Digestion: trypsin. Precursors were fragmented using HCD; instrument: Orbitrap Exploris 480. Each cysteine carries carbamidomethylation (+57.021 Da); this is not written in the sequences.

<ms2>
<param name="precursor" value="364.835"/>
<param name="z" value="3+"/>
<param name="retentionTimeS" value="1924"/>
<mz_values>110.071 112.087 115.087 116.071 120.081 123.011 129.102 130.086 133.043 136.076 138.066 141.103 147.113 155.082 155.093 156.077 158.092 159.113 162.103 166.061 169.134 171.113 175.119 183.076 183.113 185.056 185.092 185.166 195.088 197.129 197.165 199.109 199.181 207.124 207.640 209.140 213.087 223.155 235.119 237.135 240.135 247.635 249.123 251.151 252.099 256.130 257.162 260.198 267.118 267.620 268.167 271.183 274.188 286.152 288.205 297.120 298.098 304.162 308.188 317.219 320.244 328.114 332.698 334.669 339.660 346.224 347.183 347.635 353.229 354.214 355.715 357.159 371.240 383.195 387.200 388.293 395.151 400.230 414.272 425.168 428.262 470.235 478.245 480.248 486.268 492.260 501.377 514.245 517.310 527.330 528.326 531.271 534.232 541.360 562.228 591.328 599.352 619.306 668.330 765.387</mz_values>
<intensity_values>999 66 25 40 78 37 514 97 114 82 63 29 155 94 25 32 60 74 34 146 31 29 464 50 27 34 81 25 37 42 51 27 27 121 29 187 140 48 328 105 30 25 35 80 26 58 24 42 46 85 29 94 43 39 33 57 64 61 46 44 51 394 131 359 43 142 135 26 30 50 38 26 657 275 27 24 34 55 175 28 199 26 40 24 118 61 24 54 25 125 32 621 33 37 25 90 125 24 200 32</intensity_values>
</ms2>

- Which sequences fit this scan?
    PDDPHCPVR | almost certain

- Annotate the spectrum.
    110.071 imm. H
  371.240 y3
  531.271 y4
  175.119 y1
  328.114 b3
  334.669 y5^2
  235.119 internal PH
  383.195 y6^2
  668.330 y5
  213.087 b2
  207.124 internal PH-CO
  133.043 imm. C(cam)
  185.092 a2
  112.087 imm. R-NH3
  298.098 internal HC
  158.092 y1-NH3
  514.245 y4-NH3
  354.214 y3-NH3
  274.188 y2
  197.129 internal PV
  395.151 internal PHC
  534.232 a5
  765.387 y6
  169.134 internal PV-CO
  353.229 y3-H2O
  425.168 b4
  357.159 internal CPV
  562.228 b5
  257.162 y2-NH3

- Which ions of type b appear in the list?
  b2, b3, b4 and b5.

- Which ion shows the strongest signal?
  The ion at m/z 110.071 is imm. H, corresponding to the immonium ion of histidine.

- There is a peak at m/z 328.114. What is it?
  m/z 328.114 is due to b3, that is, the first 3 residues (PDD), charge 1+.

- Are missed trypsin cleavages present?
  Zero.